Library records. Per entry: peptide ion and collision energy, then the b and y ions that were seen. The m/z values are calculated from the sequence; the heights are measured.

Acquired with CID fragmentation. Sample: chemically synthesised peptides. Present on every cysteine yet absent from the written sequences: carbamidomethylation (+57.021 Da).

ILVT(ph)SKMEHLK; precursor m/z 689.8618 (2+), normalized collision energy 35
227.18	300	b2
260.20	60	y2
326.24	80	b3
329.17	90	y5++
397.26	340	y3
427.22	90	b7++
436.74	50	y7++
491.74	110	b8++
507.26	70	b4
526.30	330	y4
560.27	220	b9++
576.78	839	y9++
594.29	90	b5
616.81	410	b10++
633.32	410	y10++
657.34	999	y5
722.38	120	b6
785.43	240	y6
853.43	120	b7
872.47	649	y7
982.47	160	b8
1053.48	230	y8
1119.53	80	b9
1152.55	230	y9
1232.61	60	b10

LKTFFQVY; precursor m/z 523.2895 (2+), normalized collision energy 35
182.08	310	y1
242.19	180	b2
281.15	220	y2
343.23	30	b3
383.22	20	b6++
409.21	220	y3
432.75	170	b7++
466.75	370	y7++
490.30	140	b4
556.28	150	y4
637.37	260	b5
703.34	50	y5
765.43	380	b6
804.39	380	y6
864.50	999	b7
932.49	40	y7

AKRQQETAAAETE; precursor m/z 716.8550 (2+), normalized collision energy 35
249.11	50	y2
356.24	50	b3
378.15	40	y3
449.19	60	y4
457.25	60	b8++
484.30	120	b4
492.76	120	b9++
520.22	50	y5
528.28	270	b10++
591.26	30	y6
592.80	999	b11++
612.36	160	b5
617.29	20	y11++
643.33	629	b12++
681.34	70	y12++
692.31	80	y7
741.40	190	b6
821.35	30	y8
842.45	40	b7
913.48	180	b8
949.41	20	y9
984.52	270	b9
1055.56	220	b10
1184.60	130	b11
1233.57	50	y11

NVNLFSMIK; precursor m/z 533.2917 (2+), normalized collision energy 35
214.12	180	b2
260.20	20	y2
328.16	50	b3
391.24	20	y3
441.25	100	b4
476.27	50	y8++
478.27	90	y4
588.31	40	b5
625.34	180	y5
675.35	10	b6
738.42	100	y6
806.39	20	b7
852.46	999	y7
919.47	70	b8

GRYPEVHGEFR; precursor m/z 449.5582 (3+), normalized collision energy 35
175.12	20	y1
214.13	20	b2
302.15	20	b5++
322.19	330	y2
323.16	789	y5++
351.68	30	b6++
372.69	999	y6++
377.19	30	b3
420.21	410	b7++
437.21	130	y7++
485.74	50	y8++
508.25	809	y4
513.24	290	b9++
567.27	90	y9++
586.78	30	b10++
603.29	849	b5
645.31	190	y5
702.36	370	b6
744.38	20	y6

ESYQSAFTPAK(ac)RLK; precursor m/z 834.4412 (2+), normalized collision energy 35
380.15	10	b3
416.30	80	y3
501.81	30	y8++
508.20	20	b4
537.33	10	y9++
580.84	40	y10++
586.40	60	y4
595.24	20	b5
626.80	60	b11++
644.87	90	y11++
657.44	50	y5
666.27	60	b6
704.85	20	b12++
726.40	140	y12++
754.49	999	y6
761.39	40	b13++
769.92	240	y13++
813.34	60	b7
855.54	480	y7
914.39	40	b8
1002.61	460	y8
1073.65	230	y9
1082.48	10	b10
1160.68	290	y10
1252.58	20	b11
1288.74	30	y11
1408.69	20	b12
1521.77	50	b13